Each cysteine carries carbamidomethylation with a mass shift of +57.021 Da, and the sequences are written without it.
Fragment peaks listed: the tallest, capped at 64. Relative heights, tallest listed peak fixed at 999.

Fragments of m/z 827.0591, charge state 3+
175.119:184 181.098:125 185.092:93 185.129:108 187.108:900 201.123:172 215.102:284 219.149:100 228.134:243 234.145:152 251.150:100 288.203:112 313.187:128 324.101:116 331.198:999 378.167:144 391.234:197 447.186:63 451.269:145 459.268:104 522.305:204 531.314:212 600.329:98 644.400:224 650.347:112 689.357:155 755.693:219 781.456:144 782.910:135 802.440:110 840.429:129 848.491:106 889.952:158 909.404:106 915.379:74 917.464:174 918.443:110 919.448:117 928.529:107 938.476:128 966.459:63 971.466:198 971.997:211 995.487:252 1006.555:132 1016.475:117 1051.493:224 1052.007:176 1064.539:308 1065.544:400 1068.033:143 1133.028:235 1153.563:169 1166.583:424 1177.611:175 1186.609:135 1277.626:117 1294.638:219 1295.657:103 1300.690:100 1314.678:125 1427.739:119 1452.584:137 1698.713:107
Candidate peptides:
- DVYCYVDHLDGDVFHLTVPSK, probability 0.99
PTMs: only the fixed ones; Calculated monoisotopic mass: 2478.1526 Da; Error: +1.2 ppm; Explained intensity: 50%; Backbone bonds with an ion: 15 of 20; Taxon: Homo sapiens
Fragment annotation:
* 185.092 = internal PS
* 187.108 = a2+
* 201.123 = internal TV
* 215.102 = b2+
* 234.145 = y2+
* 251.150 = internal HL
* 313.187 = y3-H2O+
* 324.101 = internal YC
* 331.198 = y3+
* 378.167 = b3+
* 391.234 = y7++
* 451.269 = internal HLTV
* 531.314 = y5+
* 600.329 = y11++
* 644.400 = y6+
* 755.693 = y19+++
* 781.456 = y7+
* 782.910 = y14++
* 840.429 = y15++
* 889.952 = y16++
* 928.529 = y8+
* 1051.493 = y18++
* 1133.028 = y19++
* 1314.678 = y12+
* 1427.739 = y13+
* 1452.584 = b12+
* 1698.713 = b14+

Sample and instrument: Biological source: Homo sapiens. Sample conditions: material: lung tissue; clinical group: lung adenocarcinoma tumor; method: nanoLC-MS/MS, Q Exactive Plus, data-dependent, label-free. Fragmented by HCD.